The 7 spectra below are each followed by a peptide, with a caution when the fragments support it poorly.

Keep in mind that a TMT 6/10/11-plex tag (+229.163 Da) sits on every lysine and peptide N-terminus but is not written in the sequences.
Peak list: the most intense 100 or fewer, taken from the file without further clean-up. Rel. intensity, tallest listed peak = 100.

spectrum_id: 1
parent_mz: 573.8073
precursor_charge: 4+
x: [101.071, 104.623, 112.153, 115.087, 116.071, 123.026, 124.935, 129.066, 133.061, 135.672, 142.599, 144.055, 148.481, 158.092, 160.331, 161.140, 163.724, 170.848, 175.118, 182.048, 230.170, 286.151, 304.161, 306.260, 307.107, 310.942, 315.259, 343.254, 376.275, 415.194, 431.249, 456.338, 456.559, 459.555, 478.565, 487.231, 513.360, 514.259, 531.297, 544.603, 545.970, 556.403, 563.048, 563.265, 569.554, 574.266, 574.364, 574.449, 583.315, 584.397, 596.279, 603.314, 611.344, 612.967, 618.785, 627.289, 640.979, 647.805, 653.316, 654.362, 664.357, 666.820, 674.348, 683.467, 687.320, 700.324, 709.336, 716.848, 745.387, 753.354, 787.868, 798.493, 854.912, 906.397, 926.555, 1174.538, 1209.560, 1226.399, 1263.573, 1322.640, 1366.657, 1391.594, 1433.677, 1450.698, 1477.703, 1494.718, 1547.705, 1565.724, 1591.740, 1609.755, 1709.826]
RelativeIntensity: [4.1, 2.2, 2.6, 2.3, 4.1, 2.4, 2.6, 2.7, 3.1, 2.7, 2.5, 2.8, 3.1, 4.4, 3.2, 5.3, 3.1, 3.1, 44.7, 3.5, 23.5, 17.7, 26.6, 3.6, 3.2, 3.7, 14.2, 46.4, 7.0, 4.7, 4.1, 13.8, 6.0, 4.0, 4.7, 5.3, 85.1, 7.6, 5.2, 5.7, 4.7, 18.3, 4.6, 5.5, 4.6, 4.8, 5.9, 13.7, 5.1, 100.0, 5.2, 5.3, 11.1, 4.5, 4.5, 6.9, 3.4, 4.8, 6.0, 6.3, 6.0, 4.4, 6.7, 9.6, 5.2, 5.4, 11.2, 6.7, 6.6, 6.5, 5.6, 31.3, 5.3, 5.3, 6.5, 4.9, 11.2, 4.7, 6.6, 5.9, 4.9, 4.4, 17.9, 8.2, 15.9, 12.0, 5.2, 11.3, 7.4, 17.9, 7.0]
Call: unidentified

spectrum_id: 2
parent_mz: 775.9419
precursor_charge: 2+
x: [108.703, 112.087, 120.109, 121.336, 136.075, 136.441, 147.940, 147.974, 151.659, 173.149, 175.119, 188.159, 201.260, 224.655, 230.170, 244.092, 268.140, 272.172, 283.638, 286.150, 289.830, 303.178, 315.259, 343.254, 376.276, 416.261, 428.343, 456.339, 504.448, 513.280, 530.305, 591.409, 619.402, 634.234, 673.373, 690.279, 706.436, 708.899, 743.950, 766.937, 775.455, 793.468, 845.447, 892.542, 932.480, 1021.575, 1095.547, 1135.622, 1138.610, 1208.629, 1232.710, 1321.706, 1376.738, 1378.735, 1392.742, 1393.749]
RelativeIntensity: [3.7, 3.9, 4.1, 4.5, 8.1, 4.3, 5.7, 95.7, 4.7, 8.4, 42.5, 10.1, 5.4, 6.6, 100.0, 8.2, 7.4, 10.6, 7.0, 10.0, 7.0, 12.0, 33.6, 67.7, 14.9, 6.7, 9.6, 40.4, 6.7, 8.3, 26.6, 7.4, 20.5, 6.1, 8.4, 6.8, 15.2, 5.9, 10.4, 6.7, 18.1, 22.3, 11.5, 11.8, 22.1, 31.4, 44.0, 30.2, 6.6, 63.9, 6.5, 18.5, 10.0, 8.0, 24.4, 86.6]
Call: LLYSSVENIQR (prob. 0.99)
Precursor mass error: +1.6 ppm | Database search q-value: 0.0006 | Order taken from the database: none
Labelled peaks: 175.119 [y1], 303.178 [y2], 416.261 [y3], 530.305 [y4], 845.447 [y7], 932.480 [y8], 1095.547 [y9], 1208.629 [y10], 343.254 [b1], 456.339 [b2], 619.402 [b3], 706.436 [b4], 793.468 [b5], 892.542 [b6], 1021.575 [b7], 1135.622 [b8], 286.150 [y2-NH3], 513.280 [y4-NH3], 315.259 [a1], 428.343 [a2], 591.409 [a3], 766.937 [precursor-H2O^2], 244.092 [internal-EN], 112.087 [imm(R-NH3)], 136.075 [imm(Y)], 230.170 [intact tag]

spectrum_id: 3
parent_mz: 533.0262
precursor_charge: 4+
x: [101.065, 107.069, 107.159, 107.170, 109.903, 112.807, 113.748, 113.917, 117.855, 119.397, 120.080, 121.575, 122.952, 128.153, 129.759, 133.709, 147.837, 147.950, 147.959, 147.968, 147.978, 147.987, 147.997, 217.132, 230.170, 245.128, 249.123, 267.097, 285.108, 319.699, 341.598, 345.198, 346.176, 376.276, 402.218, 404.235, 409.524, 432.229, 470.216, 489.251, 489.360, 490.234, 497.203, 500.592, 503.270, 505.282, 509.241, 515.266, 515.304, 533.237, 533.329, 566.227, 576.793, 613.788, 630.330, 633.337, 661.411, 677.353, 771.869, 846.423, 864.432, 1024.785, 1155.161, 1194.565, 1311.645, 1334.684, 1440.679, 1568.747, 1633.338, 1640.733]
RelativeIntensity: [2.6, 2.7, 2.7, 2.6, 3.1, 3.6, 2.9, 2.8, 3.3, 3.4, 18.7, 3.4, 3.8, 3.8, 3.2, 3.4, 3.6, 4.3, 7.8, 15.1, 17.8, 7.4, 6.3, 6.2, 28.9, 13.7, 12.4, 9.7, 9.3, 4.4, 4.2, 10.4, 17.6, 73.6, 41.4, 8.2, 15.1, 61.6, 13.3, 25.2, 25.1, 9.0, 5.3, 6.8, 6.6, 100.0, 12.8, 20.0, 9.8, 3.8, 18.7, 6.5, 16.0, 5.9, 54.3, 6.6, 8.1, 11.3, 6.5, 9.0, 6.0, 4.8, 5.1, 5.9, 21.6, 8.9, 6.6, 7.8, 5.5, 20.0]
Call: GDLDFSIPNLEGDLK plus a calcium ion in place of two protons (+37.947 Da), site not determined (prob. 0.90)
Labelled peaks: 376.276 [y1], 489.360 [y2], 661.411 [y4], 576.793 [y8^2], 633.337 [y9^2], 402.218 [b2], 515.304 [b3], 630.330 [b4], 864.432 [b6], 1640.733 [b13], 1334.684 [y10-H2O], 846.423 [b6-H2O], 120.080 [imm(F)], 230.170 [intact tag]

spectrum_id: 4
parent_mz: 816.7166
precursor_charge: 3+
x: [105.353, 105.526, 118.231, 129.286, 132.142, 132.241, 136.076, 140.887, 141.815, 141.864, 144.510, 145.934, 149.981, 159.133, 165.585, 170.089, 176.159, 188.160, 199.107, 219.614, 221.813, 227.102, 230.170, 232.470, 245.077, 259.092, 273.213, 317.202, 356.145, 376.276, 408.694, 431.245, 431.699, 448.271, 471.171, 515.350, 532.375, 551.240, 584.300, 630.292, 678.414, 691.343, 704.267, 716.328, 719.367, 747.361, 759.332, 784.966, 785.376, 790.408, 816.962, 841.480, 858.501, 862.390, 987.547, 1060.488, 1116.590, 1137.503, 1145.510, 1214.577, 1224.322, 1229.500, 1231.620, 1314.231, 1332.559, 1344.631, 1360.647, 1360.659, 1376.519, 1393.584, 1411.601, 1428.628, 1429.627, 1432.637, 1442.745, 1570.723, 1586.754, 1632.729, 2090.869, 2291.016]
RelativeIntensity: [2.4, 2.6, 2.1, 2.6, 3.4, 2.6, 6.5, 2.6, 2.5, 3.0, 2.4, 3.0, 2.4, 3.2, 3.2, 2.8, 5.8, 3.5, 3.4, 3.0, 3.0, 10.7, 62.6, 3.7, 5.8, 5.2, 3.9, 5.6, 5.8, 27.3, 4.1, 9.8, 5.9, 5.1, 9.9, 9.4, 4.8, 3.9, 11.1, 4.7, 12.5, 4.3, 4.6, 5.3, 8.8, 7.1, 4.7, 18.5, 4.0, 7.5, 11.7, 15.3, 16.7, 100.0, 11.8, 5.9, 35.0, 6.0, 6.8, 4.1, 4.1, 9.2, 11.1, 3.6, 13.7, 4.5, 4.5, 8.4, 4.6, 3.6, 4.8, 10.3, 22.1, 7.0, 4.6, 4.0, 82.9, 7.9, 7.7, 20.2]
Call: SNH[Oxidation]YDPEEDEEYYRK (prob. 0.90)
Precursor mass error: -0.1 ppm | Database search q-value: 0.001 | Order taken from the database: P6-E7
Labelled peaks: 376.276 [y1], 532.375 [y2], 858.501 [y4], 987.547 [y5], 1116.590 [y6], 1231.620 [y7], 1360.659 [y8], 1586.754 [y10], 317.202 [b1], 431.245 [b2], 584.300 [b3], 747.361 [b4], 862.390 [b5], 431.699 [b5^2], 1332.559 [b9], 515.350 [y2-NH3], 678.414 [y3-NH3], 841.480 [y4-NH3], 719.367 [a4], 199.107 [internal-PE-CO], 227.102 [internal-PE], 245.077 [internal-ED], 259.092 [internal-EE], 356.145 [internal-PEE], 471.171 [internal-DPEE], 136.076 [imm(Y)], 230.170 [intact tag]

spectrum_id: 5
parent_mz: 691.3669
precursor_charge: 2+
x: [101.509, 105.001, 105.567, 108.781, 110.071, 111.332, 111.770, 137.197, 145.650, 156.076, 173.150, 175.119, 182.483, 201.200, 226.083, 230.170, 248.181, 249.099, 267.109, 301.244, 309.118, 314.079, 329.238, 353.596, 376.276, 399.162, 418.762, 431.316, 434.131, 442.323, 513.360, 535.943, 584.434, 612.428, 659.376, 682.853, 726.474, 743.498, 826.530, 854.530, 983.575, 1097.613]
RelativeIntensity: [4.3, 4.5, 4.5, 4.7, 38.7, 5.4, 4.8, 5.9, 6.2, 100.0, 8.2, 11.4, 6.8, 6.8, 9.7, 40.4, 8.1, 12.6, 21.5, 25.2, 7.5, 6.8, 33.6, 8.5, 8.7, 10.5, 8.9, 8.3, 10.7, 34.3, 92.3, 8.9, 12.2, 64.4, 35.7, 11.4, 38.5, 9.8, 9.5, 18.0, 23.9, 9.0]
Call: VLAVNQENEH (prob. 0.99)
Precursor mass error: -0.6 ppm | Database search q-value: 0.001 | Order taken from the database: none
Labelled peaks: 156.076 [y1], 399.162 [y3], 329.238 [b1], 442.323 [b2], 513.360 [b3], 612.428 [b4], 726.474 [b5], 854.530 [b6], 983.575 [b7], 1097.613 [b8], 267.109 [y2-H2O], 301.244 [a1], 584.434 [a4], 826.530 [a6], 682.853 [precursor-NH3^2], 110.071 [imm(H)], 230.170 [intact tag]

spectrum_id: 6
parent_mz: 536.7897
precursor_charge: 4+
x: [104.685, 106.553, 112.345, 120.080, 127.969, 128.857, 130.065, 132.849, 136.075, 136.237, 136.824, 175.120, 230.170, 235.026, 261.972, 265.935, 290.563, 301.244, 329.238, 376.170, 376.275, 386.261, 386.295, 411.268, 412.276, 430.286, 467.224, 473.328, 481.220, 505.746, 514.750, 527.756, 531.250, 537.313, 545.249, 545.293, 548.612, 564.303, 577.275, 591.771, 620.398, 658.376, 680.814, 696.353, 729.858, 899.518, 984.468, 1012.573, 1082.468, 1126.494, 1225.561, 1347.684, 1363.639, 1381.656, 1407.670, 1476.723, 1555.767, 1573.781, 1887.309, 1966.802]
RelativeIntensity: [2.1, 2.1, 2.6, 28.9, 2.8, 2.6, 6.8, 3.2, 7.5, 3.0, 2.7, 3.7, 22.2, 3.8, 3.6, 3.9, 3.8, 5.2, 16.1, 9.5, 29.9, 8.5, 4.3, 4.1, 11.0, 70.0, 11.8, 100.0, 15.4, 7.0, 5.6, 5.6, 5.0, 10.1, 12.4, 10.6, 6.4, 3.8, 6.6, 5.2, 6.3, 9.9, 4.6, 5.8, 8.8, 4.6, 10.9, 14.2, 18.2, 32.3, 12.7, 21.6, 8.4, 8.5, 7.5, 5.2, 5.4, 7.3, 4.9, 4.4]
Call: VTPPEGYDVVTVFPK plus a calcium ion in place of two protons (+37.947 Da), site not determined (prob. 0.90)
Labelled peaks: 376.275 [y1], 473.328 [y2], 620.398 [y3], 696.353 [y10^2], 329.238 [b1], 430.286 [b2], 1126.494 [b8], 1225.561 [b9], 412.276 [b2-H2O], 1407.670 [b11-H2O], 301.244 [a1], 120.080 [imm(F)], 136.075 [imm(Y)], 230.170 [intact tag]

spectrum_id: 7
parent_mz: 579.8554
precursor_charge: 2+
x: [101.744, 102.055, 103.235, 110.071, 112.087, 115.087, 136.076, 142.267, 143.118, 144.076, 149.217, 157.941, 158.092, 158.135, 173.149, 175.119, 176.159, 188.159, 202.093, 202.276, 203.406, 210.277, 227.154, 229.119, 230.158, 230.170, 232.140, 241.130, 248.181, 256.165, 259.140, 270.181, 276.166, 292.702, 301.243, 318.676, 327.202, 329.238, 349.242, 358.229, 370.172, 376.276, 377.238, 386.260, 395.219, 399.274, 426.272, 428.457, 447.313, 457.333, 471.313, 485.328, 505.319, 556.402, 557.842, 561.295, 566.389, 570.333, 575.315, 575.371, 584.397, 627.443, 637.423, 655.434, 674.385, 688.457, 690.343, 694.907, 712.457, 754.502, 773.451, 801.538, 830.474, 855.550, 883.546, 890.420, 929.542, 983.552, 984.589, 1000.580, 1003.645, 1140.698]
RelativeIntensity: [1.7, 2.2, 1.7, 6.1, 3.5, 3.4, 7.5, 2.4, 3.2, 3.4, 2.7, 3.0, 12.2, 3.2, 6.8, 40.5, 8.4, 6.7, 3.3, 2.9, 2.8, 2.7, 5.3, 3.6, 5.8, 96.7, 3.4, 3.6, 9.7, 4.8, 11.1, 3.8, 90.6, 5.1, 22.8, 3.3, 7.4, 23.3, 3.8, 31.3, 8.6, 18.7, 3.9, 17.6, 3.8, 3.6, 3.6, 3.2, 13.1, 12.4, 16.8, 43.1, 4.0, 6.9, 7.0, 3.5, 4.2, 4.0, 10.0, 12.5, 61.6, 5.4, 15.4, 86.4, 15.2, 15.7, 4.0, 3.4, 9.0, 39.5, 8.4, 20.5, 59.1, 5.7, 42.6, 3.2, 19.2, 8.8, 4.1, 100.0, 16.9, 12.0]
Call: VGVVAVETR (prob. 0.99)
Precursor mass error: -0.7 ppm | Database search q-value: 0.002 | Order taken from the database: none
Labelled peaks: 175.119 [y1], 276.166 [y2], 575.315 [y5], 674.385 [y6], 773.451 [y7], 830.474 [y8], 329.238 [b1], 386.260 [b2], 485.328 [b3], 584.397 [b4], 655.434 [b5], 754.502 [b6], 883.546 [b7], 984.589 [b8], 158.092 [y1-NH3], 259.140 [y2-NH3], 566.389 [b4-H2O], 637.423 [b5-H2O], 301.243 [a1], 457.333 [a3], 556.402 [a4], 627.443 [a5], 855.550 [a7], 229.119 [internal-VE], 256.165 [internal-GVV], 270.181 [internal-VVA], 327.202 [internal-GVVA], 102.055 [imm(E)], 112.087 [imm(R-NH3)], 230.170 [intact tag]

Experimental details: The sample derives from Canis lupus familiaris. APEX2 biotin-phenol labelling, SP3 digestion with trypsin, TMT10plex labelling, high-pH fractionation into 6 fractions, nanoLC on Orbitrap Fusion Lumos, data-dependent acquisition. The protein sample was treated with trypsin for digestion. Instrument: Orbitrap Fusion Lumos.